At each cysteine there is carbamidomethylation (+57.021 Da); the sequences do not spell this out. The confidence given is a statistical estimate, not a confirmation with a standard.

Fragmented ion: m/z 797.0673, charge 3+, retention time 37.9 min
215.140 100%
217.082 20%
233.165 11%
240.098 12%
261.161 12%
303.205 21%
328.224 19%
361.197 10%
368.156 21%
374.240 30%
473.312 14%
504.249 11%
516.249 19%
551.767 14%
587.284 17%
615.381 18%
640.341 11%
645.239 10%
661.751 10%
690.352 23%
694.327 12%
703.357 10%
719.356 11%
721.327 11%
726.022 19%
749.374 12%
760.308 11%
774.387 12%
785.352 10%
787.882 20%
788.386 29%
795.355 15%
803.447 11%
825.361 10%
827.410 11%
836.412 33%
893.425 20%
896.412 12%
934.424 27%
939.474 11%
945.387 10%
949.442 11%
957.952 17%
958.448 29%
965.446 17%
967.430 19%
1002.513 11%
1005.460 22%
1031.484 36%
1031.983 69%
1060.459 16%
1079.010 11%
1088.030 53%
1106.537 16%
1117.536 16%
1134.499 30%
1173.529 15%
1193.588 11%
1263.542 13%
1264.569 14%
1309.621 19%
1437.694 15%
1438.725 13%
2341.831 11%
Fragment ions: nothing assigned
Match: not identified

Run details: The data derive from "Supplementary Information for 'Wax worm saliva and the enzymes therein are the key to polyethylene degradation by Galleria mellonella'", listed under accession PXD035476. Sample source (organism): Galleria mellonella. Saliva diluted in Tris-Cl/NaCl/DTT/glycerol buffer; tryptic peptides separated on Easy-nLC 1000 with PepMap C18 (15 cm), 60 min gradient; Q Exactive HF, data-dependent top-15 HCD, positive mode; Sequest/Proteome Discoverer search. Sample details: material: saliva; time: larva; medium: beeswax. Proteins were subjected to digestion with trypsin. Acquisition was done on Q Exactive HF.